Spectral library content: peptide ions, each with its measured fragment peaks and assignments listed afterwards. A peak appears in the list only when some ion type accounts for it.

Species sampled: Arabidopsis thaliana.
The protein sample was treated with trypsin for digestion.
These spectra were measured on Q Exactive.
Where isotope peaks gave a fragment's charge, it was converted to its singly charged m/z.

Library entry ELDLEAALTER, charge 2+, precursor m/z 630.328
175.119	21	y1
215.138	34	a2
405.208	31	y3
589.330	36	y5
660.368	79	y6
789.407	100	y7
Confidence: 0.99

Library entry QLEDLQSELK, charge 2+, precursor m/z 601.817
129.102	10	y1-H2O
130.086	4	y1-NH3
147.112	17	y1
214.154	25	a2
225.123	13	b2-NH3
242.149	6	b2
245.075	3	internal ED
260.196	30	y2
389.237	9	y3
468.210	21	b4-H2O
469.192	26	b4-NH3
476.269	54	y4
587.301	10	y5-NH3
604.330	32	y5
709.350	10	b6-H2O
717.410	30	y6
832.439	53	y7
925.427	22	b8-H2O
943.471	8	y8-H2O
944.473	9	y8-H2O isotope
961.482	100	y8
Confidence: 0.99

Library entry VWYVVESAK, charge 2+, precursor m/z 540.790
129.102	2	y1-H2O
136.076	3	immonium Y
159.092	4	immonium W
229.118	1	internal VE
235.145	2	internal YV-CO
258.160	24	a2
263.140	3	internal YV
286.155	26	b2
305.181	12	y3
416.216	1	y4-H2O
434.226	8	y4
449.219	3	b3
482.745	3	y8-NH3^2
491.251	1	y8^2
533.293	20	y5
632.361	22	y6
795.424	100	y7
981.507	12	y8
Confidence: 0.99